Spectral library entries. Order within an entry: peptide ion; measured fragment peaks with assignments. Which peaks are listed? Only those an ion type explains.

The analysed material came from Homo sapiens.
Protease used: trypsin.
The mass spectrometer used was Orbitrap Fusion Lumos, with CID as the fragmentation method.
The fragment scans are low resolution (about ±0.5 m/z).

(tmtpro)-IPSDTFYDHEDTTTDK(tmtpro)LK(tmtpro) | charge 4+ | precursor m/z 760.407
418.30 , 506 [b1]
451.28 , 1000 [y1]
599.72 , 853 [y10+++]
717.45 , 492 [b4]
830.07 , 457 [y9++]
1021.96 , 487 [b15++]
1243.66 , 649 [b8]
Chance of being right: 0.99

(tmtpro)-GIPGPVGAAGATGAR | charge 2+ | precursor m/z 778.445
362.29 , 247 [b1]
363.28 , 18 [b1 isotope]
447.43 , 133 [a2]
475.33 , 375 [y5]
476.33 , 27 [y5 isotope]
629.46 , 26 [b4]
731.37 , 33 [y9]
732.44 , 15 [y9 isotope]
769.46 , 35 [precursor-H2O++]
825.58 , 29 [b6]
927.55 , 40 [y11]
984.56 , 18 [y12]
1024.73 , 15 [b9]
1081.64 , 1000 [y13]
1152.78 , 21 [b11]
1194.78 , 40 [y14]
Chance of being right: 0.99

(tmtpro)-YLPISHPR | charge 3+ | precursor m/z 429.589
272.26 , 107 [y2]
339.80 , 321 [b3++]
353.77 , 694 [y6++]
409.35 , 141 [y3]
423.65 , 372 [precursor-H2O+++]
468.32 , 231 [b1]
496.35 , 589 [y4]
497.36 , 119 [y4 isotope]
508.33 , 81 [b6++]
581.42 , 1000 [b2]
582.41 , 178 [b2 isotope]
609.45 , 164 [y5]
706.49 , 144 [y6]
707.51 , 73 [y6 isotope]
Chance of being right: 0.99

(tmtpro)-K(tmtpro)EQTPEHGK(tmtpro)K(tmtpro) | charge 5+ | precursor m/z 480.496
435.54 , 485 [y6+++]
451.40 , 438 [y1]
452.31 , 181 [y1 isotope]
470.96 , 1000 [y3++]
498.00 , 260 [b3++]
539.40 , 488 [y4++ or b4-H2O++]
548.42 , 614 [b4++]
652.47 , 278 [y6++ or b6-H2O++]
661.45 , 625 [b6++]
Chance of being right: 0.99

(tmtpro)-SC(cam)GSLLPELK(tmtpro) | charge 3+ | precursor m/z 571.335
395.80 , 1000 [y4++]
405.23 , 105 [b5++]
451.35 , 318 [y1]
461.80 , 517 [b6++]
564.38 , 41 [y2]
631.45 , 300 [b9++]
790.58 , 431 [y4]
809.50 , 107 [b5]
810.46 , 50 [b5 isotope]
922.57 , 549 [b6]
923.54 , 198 [b6 isotope]
Chance of being right: 0.99